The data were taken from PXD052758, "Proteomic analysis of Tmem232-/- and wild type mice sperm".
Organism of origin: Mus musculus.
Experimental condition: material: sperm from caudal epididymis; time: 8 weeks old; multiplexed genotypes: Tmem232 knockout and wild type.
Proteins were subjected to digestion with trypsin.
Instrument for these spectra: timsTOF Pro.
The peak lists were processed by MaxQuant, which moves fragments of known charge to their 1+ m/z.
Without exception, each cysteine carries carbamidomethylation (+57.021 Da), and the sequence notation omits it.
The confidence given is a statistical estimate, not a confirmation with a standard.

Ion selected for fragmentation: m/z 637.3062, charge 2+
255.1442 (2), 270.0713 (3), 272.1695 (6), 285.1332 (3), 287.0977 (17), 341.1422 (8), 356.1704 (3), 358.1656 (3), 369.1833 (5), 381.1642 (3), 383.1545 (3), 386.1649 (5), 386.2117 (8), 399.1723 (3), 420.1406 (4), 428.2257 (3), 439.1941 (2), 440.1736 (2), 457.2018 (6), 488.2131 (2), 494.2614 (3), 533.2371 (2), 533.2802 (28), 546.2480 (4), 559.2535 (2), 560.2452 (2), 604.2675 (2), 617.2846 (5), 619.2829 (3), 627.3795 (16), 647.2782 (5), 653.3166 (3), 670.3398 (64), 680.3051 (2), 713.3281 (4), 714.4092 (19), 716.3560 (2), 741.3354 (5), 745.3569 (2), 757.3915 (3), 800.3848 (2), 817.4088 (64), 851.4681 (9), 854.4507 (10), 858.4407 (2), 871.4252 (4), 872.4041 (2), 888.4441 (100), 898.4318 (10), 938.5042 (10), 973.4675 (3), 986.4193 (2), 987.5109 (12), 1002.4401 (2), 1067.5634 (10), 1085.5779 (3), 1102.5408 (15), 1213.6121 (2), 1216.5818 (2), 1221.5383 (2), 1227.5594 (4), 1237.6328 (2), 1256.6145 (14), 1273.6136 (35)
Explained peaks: y7 at 888.4441, y6 at 817.4088, y5 at 670.3398, y4 at 533.2802, b3 at 287.0977, y9 at 1102.5408, y8 at 987.5109, y3 at 386.2117, y2 at 272.1695, b5 at 457.2018, b4 at 386.1649, b7 at 741.3354, y3-NH3 at 369.1833, y7-NH3 at 871.4252, int(FHFN) at 546.2480, y8^2 at 494.2614, y5-NH3 at 653.3166, int(FH) at 285.1332, int(AFH) at 356.1704, b3-NH3 at 270.0713, y10 at 1216.5818, b9 at 1002.4401, y2-NH3 at 255.1442, b5-NH3 at 440.1736, b6 at 604.2675, y6-NH3 at 800.3848, b5-H2O at 439.1941
Hits: {"GNDVAFHFNPR": "99%"}
Modifications: none; Precursor mass error: -1.7 ppm; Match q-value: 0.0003; Organism: Mus musculus; Neutral mass: 1272.598 Da; Stretches of unproven order: P10-R11